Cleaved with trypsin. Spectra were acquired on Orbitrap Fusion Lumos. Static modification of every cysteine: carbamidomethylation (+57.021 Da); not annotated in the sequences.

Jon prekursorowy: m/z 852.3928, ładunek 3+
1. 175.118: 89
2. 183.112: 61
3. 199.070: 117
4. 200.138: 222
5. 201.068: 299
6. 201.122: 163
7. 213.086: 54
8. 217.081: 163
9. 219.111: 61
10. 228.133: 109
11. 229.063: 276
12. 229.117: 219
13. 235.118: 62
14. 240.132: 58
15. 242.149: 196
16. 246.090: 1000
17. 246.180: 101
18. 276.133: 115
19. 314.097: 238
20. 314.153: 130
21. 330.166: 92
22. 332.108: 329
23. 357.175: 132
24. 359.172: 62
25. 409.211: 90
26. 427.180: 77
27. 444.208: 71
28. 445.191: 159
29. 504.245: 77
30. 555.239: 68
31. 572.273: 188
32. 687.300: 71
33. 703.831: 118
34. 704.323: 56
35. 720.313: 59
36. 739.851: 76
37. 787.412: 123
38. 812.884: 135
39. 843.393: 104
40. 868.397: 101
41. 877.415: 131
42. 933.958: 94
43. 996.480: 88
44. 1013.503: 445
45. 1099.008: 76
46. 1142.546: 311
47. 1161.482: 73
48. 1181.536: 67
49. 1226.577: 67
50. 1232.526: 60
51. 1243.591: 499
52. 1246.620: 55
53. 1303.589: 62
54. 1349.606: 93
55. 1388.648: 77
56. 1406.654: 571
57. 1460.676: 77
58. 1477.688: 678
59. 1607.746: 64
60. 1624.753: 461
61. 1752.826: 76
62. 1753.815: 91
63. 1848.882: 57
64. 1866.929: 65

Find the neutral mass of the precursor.
2554.157 Da, i.e. (m/z − 1.00728) × 3.

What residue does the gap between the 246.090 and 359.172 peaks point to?
The two peaks differ by 113.082; this matches leucine or isoleucine (L/I), residue mass 113.084.

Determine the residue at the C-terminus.
The residue is lysine (K).

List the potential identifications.
* MNIDTDLQFAYTEGIRDYM(diox)VK, very likely

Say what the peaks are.
246.090 = b2, 1477.688 = y12, 1406.654 = y11, 1243.591 = y10, 1624.753 = y13, 1013.503 = y8, 332.108 = internal-DTD, 1142.546 = y9, 229.063 = b2-NH3, 314.097 = internal-DTD-H2O, 200.138 = internal-NI-CO, 229.117 = internal-ID, 242.149 = internal-LQ, 572.273 = y4, 217.081 = internal-DT, 201.122 = internal-ID-CO, 445.191 = internal-IDTD, 812.884 = y13++, 357.175 = internal-DLQ, 703.831 = y11++, 199.070 = internal-DT-H2O, 276.133 = internal-QF, 228.133 = internal-NI, 843.393 = y6, 246.180 = y2, 868.397 = y14-NH3++, 330.166 = internal-IDT, 1753.815 = y14 isotope, 409.211 = y3, 996.480 = y8-NH3, 1460.676 = y12-NH3, 504.245 = internal-DLQF, 1388.648 = y11-H2O, 1099.008 = y18++, 1752.826 = y14, 444.208 = internal-NIDT, 687.300 = y5, 555.239 = y4-NH3, 1226.577 = y10-NH3, 1607.746 = y13-NH3, 359.172 = b3, 219.111 = internal-FA, 1848.882 = y15-NH3

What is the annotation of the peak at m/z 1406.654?
The ion y11 accounts for m/z 1406.654: the last 11 residues (YTEGIRDYMVK), charge 1+.

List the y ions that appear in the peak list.
y2, y3, y4, y5, y6, y8, y9, y10, y11, y12, y13, y14 and y18.

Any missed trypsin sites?
Count: 1. Location: after R16.

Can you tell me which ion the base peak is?
The identity of the m/z 246.090 peak is b2: the first 2 residues (MN), charge 1+.